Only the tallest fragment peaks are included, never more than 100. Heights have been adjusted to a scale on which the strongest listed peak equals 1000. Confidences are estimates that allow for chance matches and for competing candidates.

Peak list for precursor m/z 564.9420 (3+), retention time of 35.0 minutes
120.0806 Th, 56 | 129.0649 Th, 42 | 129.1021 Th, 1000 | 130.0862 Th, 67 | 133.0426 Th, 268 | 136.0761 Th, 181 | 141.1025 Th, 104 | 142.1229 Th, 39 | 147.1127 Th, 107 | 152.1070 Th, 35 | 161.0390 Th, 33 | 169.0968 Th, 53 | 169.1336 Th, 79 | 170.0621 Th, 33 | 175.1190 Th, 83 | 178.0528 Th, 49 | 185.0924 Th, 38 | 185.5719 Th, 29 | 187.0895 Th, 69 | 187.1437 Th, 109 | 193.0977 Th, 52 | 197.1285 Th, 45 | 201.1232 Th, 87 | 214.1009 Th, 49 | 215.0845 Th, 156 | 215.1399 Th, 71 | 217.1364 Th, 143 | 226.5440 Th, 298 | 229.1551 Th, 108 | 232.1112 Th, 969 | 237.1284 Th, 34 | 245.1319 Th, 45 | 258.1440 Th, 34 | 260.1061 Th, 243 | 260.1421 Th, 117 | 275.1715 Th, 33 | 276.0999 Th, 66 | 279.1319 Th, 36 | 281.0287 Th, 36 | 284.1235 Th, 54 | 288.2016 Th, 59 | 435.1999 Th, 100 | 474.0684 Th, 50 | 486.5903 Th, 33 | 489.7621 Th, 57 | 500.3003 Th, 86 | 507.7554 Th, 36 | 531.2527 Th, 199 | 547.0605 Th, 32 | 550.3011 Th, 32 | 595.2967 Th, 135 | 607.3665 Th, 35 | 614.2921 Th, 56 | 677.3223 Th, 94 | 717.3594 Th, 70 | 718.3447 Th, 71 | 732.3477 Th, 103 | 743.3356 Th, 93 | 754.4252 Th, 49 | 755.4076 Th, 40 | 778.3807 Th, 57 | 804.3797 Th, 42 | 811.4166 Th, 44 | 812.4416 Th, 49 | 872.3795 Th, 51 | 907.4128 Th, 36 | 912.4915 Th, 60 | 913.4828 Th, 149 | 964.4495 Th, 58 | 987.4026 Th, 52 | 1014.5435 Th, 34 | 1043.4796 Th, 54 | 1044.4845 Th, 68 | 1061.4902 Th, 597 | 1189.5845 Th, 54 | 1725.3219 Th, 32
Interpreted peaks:
147.1127 → y1
275.1715 → y2
435.1999 → y3
677.3223 → y5
778.3807 → y6
907.4128 → y7
964.4495 → y8
1061.4902 → y9
531.2527 → y9^2
1189.5845 → y10
595.2967 → y10^2
717.3594 → y12^2
260.1061 → b2
129.1021 → y1-H2O
130.0862 → y1-NH3
258.1440 → y2-NH3
1043.4796 → y9-H2O
133.0426 → a1
232.1112 → a2
187.1437 → int TI-CO
197.1285 → int TI-H2O
215.1399 → int TI
217.1364 → int IM-CO
245.1319 → int IM
260.1421 → int MK
284.1235 → int PGE
1044.4845 → y9-H2O M+1
What it could be:
1) C[Carbamidomethyl]VIMKPGETIEC[Carbamidomethyl]QK | secure
Modified residues: carbamidomethylation on C1 and carbamidomethylation on C12
Monoisotopic mass: 1691.8045 Da
Precursor mass error: -0.2 ppm
Matched intensity: 60%
Cleavages seen: 10 of 13
Observed mass: 1691.804 Da
Stretches of unproven order: C1-V2, I3-M4, I10-E11

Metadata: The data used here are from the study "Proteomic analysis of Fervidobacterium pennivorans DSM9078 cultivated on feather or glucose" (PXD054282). In terms of species, the sample is from Fervidobacterium pennivorans DSM 9078. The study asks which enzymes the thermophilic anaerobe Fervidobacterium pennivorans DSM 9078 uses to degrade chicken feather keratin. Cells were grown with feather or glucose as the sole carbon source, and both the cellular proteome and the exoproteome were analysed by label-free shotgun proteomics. Sample details: strain: DSM 9078; genome: CP003260. Proteins were cut into peptides with trypsin. Recorded on Orbitrap Exploris 480.